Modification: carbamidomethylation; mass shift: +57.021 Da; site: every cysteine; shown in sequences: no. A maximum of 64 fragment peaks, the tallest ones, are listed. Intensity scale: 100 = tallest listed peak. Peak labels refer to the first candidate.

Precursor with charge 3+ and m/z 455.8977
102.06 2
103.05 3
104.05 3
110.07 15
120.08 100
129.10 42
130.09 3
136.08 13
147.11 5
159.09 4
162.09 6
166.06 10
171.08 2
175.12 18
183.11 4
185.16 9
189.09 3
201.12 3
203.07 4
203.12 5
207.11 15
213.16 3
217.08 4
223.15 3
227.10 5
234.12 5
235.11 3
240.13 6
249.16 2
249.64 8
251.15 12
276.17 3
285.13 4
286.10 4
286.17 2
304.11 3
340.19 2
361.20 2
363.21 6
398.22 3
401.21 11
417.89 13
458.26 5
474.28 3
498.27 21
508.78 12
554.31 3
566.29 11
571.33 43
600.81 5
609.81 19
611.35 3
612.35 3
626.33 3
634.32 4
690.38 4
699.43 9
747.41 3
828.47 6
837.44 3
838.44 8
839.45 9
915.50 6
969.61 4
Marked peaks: 102.06 (imm E), 120.08 (imm F), 159.09 (imm W), 171.08 (int(TS-H2O)), 175.12 (y1), 189.09 (int(TS)), 203.07 (int(SD)), 207.11 (a2), 217.08 (int(DT)), 235.11 (b2), 286.10 (int(SDT-H2O)), 286.17 (y4^2), 304.11 (int(SDT)), 361.20 (y2), 458.26 (y7^2), 474.28 (y3), 508.78 (y8^2), 554.31 (y4-NH3), 566.29 (y9^2), 571.33 (y4), 600.81 (y10-H2O^2), 609.81 (y10^2), 699.43 (y5), 828.47 (y6), 915.50 (y7)
Top hit: FSDTSEKPLWR
How sure: 0.99
Modified residues: none
Theoretical neutral mass: 1364.6725 Da
Bonds covered: 10 of 10
From protein: Solute carrier family 5 member 4B (Slc5a4b, Q91ZP4)
Location: 628-638
Taxon: Mus musculus
Stretches of unproven order: none
Another precursor seems to contribute: IHFKPELPPER [z=3] - 251.15 (b2), 398.22 (b3), 401.21 (y3), 498.27 (y4), 611.35 (y5), 837.44 (y7)

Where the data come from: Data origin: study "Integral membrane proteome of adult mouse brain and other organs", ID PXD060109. The origin of the sample is Mus musculus. Recorded for this sample: genotype: wild type; material: intestine; extract: integral membrane fraction (carbonate-extracted); time: adult. The enzyme used for digestion was trypsin.